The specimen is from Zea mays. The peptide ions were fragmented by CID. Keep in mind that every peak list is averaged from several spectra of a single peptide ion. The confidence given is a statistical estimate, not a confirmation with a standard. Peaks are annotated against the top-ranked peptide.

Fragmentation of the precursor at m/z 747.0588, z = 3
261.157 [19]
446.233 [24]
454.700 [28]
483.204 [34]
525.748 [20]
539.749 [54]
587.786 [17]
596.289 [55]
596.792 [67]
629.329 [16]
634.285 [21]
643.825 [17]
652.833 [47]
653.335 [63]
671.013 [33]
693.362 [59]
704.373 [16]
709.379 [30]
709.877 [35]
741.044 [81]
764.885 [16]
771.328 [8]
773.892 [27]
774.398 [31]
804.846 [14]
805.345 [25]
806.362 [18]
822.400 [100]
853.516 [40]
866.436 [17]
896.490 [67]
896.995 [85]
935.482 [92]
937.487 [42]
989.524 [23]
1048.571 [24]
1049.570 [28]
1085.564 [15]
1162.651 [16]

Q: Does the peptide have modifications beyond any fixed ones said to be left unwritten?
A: No modifications to list.

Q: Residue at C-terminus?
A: Arginine (R)

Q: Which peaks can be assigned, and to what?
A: 693.36: y6; 822.40: y7; 935.48: y8; 1048.57: y9; 937.49: y16++; 671.01: y17+++; 771.33: b6; 454.70: b7++; 483.20: b8++; 539.75: b9++; 596.29: b10++; 652.83: b11++; 709.38: b12++; 773.89: b13++; 866.44: b15++; 587.79: b10-NH3++; 643.83: b11-H2O++; 764.89: b13-H2O++; 741.04: precursor-H2O+++; 596.79: b10++ isotope; 653.34: b11++ isotope; 709.88: b12++ isotope; 774.40: b13++ isotope; 1049.57: y9 isotope

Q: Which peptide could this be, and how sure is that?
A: EVHYNQHGLLLLEGQGIYR
P(correct): 0.99
Lower-ranked matches: none in contention